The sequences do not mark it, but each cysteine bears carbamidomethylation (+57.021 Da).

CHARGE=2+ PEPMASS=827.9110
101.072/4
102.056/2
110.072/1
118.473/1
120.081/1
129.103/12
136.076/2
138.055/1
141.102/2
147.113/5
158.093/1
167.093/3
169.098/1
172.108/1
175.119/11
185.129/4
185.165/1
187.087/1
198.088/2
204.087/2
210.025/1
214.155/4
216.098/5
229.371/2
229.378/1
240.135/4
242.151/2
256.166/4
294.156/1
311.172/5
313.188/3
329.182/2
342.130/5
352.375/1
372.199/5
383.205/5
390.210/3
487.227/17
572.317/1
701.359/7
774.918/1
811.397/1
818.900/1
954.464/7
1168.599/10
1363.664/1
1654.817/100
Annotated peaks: 1654.817 precursor, 487.227 b4, 175.119 y1, 1168.599 y11, 701.359 y6, 954.464 b9, 383.205 y3-NH3, 372.199 b3, 216.098 b2, 101.072 Q immonium, 256.166 internal-LAA, 198.088 b2-H2O, 102.056 E immonium, 158.093 y1-NH3, 572.317 y5, 818.900 precursor-H2O^2
Assignment: SQRDPLAADETAPQR - 0.90
Mods: none; Elemental formula: C67H111N23O26; Theoretical neutral mass: 1653.8071 Da; Share of listed intensity explained: 69%; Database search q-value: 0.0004; Order not shown by the fragments: S1-Q2, P5-D9, T11-Q14

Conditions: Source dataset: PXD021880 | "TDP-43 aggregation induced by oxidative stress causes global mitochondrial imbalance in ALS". This one is from Mus musculus. Cleaved with trypsin. Measured on Q Exactive HF. Where isotope peaks gave a fragment's charge, it was converted to its singly charged m/z.